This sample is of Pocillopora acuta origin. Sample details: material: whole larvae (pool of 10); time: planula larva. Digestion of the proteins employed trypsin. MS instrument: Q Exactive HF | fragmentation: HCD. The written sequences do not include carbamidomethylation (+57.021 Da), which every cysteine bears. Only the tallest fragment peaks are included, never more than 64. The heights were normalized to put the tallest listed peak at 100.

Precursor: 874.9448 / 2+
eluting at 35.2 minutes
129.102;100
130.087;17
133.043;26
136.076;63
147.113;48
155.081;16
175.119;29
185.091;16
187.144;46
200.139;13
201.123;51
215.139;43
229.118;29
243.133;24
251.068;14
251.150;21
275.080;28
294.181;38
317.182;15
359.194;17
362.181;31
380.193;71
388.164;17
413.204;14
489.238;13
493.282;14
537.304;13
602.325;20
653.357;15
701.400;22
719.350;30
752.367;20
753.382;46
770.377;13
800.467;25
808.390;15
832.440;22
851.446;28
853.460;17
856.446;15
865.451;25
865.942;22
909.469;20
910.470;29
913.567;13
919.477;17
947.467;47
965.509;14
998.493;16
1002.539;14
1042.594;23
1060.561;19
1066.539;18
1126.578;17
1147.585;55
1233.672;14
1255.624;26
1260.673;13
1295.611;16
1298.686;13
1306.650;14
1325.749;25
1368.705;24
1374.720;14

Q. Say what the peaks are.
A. 129.102 (y1-H2O), 1147.585 (y10), 147.113 (y1), 947.467 (y8), 187.144 (a2), 215.139 (b2), 719.350 (y6), 133.043 (imm C(cam)), 832.440 (y7), 865.942 (parent-H2O++), 1060.561 (y9), 130.087 (y1-NH3), 388.164 (internal-ICN), 1374.720 (y12), 1260.673 (y11)

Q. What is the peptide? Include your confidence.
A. TICNLSIDLSEENLK [0.99]

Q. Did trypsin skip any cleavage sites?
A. None.

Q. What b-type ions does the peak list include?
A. b2.